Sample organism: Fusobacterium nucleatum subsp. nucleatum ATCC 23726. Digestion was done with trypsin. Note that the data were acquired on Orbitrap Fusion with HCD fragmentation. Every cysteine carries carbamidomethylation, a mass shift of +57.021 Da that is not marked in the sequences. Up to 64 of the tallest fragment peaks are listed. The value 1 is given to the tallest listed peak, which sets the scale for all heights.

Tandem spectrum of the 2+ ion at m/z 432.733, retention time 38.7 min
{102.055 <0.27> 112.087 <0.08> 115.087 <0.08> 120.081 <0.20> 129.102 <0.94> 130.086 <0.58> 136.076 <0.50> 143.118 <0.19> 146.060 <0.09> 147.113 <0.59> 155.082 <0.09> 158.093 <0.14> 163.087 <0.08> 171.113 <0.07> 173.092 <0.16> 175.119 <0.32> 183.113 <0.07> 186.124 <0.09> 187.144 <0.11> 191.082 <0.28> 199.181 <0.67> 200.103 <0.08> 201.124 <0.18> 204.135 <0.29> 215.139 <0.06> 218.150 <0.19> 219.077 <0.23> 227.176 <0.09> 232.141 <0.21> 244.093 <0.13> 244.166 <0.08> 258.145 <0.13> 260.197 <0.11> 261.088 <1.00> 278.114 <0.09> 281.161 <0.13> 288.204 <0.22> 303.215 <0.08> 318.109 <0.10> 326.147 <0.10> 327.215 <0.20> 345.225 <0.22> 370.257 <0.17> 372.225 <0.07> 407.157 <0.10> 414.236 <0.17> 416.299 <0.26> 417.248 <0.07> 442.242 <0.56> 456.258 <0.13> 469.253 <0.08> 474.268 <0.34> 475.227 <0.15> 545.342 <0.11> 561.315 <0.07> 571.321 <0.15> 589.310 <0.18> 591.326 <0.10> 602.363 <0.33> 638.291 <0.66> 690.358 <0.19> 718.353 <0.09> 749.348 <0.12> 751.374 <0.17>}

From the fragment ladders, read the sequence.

Precursor m/z = 432.733, charge = 2+, neutral mass = 863.451 Da.

y ions, from the C-terminus, starting at water plus a proton (19.018):
y1 175.119: +156.101 = R
y2 232.141: +57.022 = G
y4 475.227: +243.086 = a mass that would fit D + Q, or E + N, or G + W
y5 638.291: +163.064 = Y
y6 751.374: +113.083 = L/I
Delta mass, final y ion to intact peptide (MH+): 113.08 = L/I

Partial sequence: LLY(243.086 Da)GR. L stands for leucine or isoleucine, which have the same mass.

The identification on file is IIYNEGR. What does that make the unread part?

243.086 = NE (calculated 243.086)
The whole peptide comes to 863.450 Da, against 863.451 measured.

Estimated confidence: 95%
Matched peaks:
mz,ion
175.119,y1
232.141,y2
475.227,y4
638.291,y5
751.374,y6
227.176,b2
158.093,y1-NH3
372.225,b3-H2O
199.181,a2
407.157,int(YNE)
102.055,immonium E
112.087,immonium R-NH3
136.076,immonium Y